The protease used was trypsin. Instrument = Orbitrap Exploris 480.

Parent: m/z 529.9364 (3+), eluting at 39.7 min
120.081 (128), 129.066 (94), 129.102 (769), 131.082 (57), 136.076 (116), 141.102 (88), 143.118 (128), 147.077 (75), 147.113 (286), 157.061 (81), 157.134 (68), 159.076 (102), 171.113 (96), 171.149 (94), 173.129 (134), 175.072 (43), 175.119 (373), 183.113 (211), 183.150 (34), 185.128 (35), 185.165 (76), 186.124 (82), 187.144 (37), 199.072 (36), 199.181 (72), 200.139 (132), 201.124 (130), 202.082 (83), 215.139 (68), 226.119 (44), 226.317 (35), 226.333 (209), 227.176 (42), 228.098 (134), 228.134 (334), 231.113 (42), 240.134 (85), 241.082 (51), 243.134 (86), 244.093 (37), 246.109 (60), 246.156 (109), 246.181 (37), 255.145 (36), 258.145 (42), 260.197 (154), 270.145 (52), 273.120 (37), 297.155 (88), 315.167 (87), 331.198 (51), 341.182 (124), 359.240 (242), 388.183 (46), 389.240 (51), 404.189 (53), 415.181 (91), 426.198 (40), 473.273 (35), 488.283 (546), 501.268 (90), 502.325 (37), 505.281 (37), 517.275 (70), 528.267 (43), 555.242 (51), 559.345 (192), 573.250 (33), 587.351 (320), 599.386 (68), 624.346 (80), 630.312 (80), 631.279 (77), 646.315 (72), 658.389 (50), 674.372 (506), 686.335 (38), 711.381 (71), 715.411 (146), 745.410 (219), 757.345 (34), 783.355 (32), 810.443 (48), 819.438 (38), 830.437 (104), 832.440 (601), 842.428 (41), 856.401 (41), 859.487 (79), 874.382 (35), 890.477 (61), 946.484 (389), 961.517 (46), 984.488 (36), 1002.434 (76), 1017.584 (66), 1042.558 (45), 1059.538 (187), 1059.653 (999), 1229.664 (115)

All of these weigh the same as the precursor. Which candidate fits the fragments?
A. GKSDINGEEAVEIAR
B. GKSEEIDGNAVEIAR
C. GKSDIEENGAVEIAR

C fits best. Ion types: b and y; matched: 9 for A, 7 for B and 11 for C.

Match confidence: high
Labelled peaks: 175.12 = y1, 246.16 = y2, 359.24 = y3, 488.28 = y4, 587.35 = y5, 658.39 = y6, 715.41 = y7, 186.12 = b2, 388.18 = b4, 501.27 = b5, 630.31 = b6, 255.15 = b3-H2O, 473.27 = a5
Probable co-eluting peptide: VAASNIVQMK, 2+, precursor 530.80. Ions: 147.11 = y1, 171.11 = b2, 505.28 = y4, 819.44 = y7, 890.48 = y8, 961.52 = y9